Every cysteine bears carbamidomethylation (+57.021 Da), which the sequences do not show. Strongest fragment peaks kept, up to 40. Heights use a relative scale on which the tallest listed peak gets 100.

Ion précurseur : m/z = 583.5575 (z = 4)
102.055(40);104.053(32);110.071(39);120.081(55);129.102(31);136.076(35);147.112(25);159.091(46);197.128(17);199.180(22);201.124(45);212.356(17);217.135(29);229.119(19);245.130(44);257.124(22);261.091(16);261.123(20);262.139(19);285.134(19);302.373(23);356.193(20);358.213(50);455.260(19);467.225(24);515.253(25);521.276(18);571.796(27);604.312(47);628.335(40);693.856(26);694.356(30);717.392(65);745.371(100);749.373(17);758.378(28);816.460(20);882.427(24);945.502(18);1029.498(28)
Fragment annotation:
147.112,y1 +K
262.139,y2 +D
745.371,y6
882.427,y7 +H
1029.498,y8 +F
515.253,y8++
571.796,y9++ +L
628.335,y10++ +L
693.856,y11++ +M
758.378,y12++ +E
261.123,b2 +YP
604.312,b5 +VPF
717.392,b6 +L
816.460,b7 +V
945.502,b8 +E
129.102,y1-H2O
749.373,y12-H2O++
197.128,int. PV
201.124,int. VE-CO
217.135,int. PF-CO
229.119,int. VE
245.130,int. PF
261.091,int. EM
285.134,int. FH
358.213,int. PFL
102.055,imm. E
104.053,imm. M
110.071,imm. H
120.081,imm. F
136.076,imm. Y
694.356,y11++ M+1
Top hit: YPVPFLVEMLLFHPKEEDK (almost certain)
Chemical formula: C112H167N23O29S
Monoisotopic mass: 2330.2021 Da
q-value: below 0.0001
Protein's organism: Mus musculus

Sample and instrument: Organisms in this study: Mus musculus and Rattus norvegicus. Sample details: material: brain membrane fraction; treatment: none (input membranes); method: Q Exactive HF-X, HCD top25. Digestion: trypsin. Fragmentation: HCD.